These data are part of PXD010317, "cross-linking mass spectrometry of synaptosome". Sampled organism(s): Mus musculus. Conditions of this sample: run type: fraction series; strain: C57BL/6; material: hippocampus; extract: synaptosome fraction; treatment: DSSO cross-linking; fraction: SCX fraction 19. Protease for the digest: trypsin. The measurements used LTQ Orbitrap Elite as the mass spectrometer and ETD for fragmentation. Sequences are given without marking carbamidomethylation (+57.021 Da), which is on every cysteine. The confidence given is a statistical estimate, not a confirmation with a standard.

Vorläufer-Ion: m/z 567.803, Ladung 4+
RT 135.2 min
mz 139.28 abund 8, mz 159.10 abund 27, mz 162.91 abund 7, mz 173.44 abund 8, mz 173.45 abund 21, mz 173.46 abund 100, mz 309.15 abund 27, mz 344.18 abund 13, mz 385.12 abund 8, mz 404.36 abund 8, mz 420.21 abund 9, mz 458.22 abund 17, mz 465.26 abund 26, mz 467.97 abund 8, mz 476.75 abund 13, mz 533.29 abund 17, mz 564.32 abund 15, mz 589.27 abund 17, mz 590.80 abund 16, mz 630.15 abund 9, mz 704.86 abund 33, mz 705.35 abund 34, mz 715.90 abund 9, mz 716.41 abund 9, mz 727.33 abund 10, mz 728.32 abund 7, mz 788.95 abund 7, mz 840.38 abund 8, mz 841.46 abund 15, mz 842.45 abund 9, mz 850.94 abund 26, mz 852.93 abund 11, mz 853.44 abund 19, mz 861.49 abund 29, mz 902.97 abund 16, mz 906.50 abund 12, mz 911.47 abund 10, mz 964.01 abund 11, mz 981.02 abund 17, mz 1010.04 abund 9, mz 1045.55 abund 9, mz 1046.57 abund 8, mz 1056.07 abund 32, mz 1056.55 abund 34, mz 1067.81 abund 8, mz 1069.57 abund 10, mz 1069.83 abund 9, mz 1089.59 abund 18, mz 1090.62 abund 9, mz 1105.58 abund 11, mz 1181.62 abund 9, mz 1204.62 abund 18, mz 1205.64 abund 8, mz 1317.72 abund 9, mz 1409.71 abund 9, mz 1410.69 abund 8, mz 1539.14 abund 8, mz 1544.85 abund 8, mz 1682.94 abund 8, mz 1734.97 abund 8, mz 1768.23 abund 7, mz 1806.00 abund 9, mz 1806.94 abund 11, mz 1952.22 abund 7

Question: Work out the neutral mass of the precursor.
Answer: Subtract 1.00728 from the m/z and multiply the result by 4: 2267.183 Da.

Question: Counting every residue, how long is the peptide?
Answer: The peptide is 20 residues long.

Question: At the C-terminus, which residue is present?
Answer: Residue: arginine (R).

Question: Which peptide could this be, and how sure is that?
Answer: YAGRVLPSDLDLLLHMNNAR
Conf.: very high, 99%

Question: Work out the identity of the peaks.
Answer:
mz,ion
159.10,z1
309.15,c3
344.18,z3
420.21,z7++
458.22,z4
465.26,c4
476.75,z8++
533.29,z9++
564.32,c5
589.27,z5
590.80,z10++
704.86,z12++
715.90,c13++
727.33,z6+H
853.44,z15++
861.49,c8
902.97,z16++
906.50,c16++
981.02,z17++
1056.07,c19++
1089.59,c10
1204.62,c11
1317.72,c12
1409.71,z12+H

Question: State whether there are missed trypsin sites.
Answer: Missed cleavages: 1; C-terminal to R4.

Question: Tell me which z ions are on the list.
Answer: z1, z3, z4, z5, z7, z8, z9, z10, z12, z15, z16 and z17.

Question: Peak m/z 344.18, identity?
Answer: m/z 344.18 represents z3, namely the last 3 residues (NAR), charge 1+.